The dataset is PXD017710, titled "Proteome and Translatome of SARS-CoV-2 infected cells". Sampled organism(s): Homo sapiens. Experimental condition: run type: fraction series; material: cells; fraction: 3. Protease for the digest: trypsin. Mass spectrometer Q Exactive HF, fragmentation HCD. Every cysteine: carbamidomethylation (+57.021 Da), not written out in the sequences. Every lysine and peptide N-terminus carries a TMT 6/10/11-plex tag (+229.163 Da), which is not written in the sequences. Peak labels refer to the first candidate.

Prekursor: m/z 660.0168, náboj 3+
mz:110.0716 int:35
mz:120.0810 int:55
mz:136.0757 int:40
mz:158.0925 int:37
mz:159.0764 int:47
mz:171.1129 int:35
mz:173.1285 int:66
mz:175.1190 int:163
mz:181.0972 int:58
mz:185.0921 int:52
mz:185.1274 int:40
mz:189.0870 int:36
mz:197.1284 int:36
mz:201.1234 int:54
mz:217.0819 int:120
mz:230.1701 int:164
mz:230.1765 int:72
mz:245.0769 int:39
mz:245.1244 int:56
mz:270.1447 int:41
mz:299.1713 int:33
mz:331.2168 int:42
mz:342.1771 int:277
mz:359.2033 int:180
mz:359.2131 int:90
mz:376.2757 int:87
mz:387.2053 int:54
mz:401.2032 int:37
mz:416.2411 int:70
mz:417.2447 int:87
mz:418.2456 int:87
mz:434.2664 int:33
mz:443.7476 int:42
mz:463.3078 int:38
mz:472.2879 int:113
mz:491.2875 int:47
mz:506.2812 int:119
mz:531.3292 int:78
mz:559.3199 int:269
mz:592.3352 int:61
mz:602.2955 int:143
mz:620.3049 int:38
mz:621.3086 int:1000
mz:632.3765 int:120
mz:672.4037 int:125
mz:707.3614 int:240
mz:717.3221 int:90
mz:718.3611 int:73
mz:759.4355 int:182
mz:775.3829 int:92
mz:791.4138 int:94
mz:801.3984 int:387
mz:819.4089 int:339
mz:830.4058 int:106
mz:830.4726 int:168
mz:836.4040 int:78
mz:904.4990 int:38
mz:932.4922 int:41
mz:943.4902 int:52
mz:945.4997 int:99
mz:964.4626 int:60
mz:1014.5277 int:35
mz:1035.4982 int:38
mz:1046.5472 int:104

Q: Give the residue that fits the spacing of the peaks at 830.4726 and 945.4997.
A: The gap equals 115.0271 and corresponds to aspartate (D), which has a residue mass of 115.0269.

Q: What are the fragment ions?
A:
Imm-F	120.08
y(1)-NH3	158.09
int(AS)	159.08
int(SL-CO)	173.13
y(1)	175.12
int(PS)	185.09
int(TD-CO)	189.09
int(SL)	201.12
int(TD)	217.08
cleaved tag	230.17
y(2)-NH3	245.12
a(1)	331.22
y(3)-NH3	342.18
y(3)	359.20
b(1)	359.21
int(ITDA)	401.20
y(4)	472.29
b(2)	506.28
y(5)	559.32
b(3)	621.31
y(6)	672.40
b(4)	718.36
y(7)	759.44
a(5)	791.41
b(5)-H2O	801.40
b(5)	819.41
y(8)	830.47
a(6)	904.50
b(6)	932.49
y(9)	945.50
y(10)	1046.55

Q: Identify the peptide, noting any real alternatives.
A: {"EFDPTITDASLSLPSR": "near certain, 99%"}

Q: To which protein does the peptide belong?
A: Caldesmon (CALD1, Q05682), residues 120 to 135.

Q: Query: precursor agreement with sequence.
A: The computed m/z is 660.0159; the error is therefore +1.4 ppm.

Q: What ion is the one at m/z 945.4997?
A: For m/z 945.4997, the assignment is y(9): the last 9 residues (DASLSLPSR), charge 1+.